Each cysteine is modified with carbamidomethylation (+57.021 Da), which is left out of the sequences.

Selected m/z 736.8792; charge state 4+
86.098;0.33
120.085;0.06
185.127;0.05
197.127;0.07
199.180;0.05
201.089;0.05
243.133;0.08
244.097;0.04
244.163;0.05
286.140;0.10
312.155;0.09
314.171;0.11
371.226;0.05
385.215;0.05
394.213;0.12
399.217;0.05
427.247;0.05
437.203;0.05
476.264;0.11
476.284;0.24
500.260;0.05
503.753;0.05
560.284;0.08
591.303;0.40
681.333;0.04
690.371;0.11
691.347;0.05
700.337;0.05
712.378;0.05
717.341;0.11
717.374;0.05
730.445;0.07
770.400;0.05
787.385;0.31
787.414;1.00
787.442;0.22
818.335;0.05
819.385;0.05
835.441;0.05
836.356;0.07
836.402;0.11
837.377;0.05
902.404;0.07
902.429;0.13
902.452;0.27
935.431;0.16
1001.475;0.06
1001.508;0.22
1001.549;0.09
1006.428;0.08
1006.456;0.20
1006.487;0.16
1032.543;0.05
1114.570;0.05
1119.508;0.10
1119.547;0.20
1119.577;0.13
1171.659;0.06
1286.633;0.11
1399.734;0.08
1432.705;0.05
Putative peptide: KFESQDTVALLEAILDGIVDPVDSTLR
How sure: 90%
PTMs: none | Molecular formula: C130H214N32O45 | From protein: DNA-dependent protein kinase catalytic subunit (PRKDC, P78527) | Protein positions: 1000-1026 | Measured neutral mass: 2943.488 Da
Peak annotations:
591.303  y5
86.098  immonium L/I
902.452  y8
476.284  y4
787.442  y7
1001.508  y9
935.431  b8
1006.487  b9
1119.577  b10
394.213  y7++
690.371  y6
1286.633  y12
314.171  internal LEA
286.140  internal LDG
312.155  internal VDP
560.284  b10++
1399.734  y13
385.215  y7-H2O++
770.400  y7-NH3
1432.705  b13
503.753  b9++
681.333  b12++

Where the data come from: The sample originates from Homo sapiens. Proteins were proteolysed with trypsin. The mass spectrometer used for acquisition was TripleTOF 5600.